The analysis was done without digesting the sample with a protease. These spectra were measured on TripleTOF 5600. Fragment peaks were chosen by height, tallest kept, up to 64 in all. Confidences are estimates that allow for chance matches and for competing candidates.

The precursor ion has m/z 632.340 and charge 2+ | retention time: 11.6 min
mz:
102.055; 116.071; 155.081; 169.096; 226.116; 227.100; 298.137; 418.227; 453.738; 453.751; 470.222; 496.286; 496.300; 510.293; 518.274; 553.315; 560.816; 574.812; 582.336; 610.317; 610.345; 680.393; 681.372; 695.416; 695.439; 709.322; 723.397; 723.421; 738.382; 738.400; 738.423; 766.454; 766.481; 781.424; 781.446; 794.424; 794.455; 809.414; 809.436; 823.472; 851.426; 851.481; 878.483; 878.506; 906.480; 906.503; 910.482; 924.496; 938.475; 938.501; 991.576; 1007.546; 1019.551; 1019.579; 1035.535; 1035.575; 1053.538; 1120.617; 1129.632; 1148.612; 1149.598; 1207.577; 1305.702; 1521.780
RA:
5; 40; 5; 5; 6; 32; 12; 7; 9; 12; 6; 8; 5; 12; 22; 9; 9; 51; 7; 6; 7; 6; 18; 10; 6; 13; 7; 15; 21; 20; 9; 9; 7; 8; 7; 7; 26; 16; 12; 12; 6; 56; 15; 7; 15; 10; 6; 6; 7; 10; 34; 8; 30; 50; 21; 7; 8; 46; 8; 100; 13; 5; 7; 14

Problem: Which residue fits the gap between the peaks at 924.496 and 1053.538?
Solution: The residue matching the gap of 129.042 is glutamate (E), residue mass 129.043.

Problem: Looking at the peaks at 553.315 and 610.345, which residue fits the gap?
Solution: The spacing of 57.030 matches glycine (G), whose residue mass is 57.021.

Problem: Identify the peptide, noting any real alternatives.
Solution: LPEGRGLAGPAEP
Chance of being right: 0.99
Runners-up: n/a

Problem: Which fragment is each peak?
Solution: 1148.612 b(12), 851.481 b(9), 574.812 b(12)^2, 1120.617 a(12), 116.071 y(1), 991.576 a(11), 227.100 y(2)-18, 1019.551 b(11), 794.455 b(8), 518.274 y(11)-18^2, 1035.535 y(11)-18, 723.421 b(7), 906.480 y(10)-18, 298.137 y(3)-18, 510.293 b(11)^2, 453.738 y(10)-18^2, 553.315 b(5), 1053.538 y(11), 610.345 b(6), 582.336 a(6), 470.222 y(5), 924.496 y(10), 102.055 imm E, 155.081 GP internal

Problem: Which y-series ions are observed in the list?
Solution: y1, y5, y10 and y11.

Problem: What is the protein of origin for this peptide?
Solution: Tumor necrosis factor receptor superfamily member 8 (TNFRSF8, P28908), residues 534 to 546.

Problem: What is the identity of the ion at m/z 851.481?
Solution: The signal at m/z 851.481 is annotated b(9): the first 9 residues (LPEGRGLAG), charge 1+.

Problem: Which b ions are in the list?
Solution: b5, b6, b7, b8, b9, b11 and b12.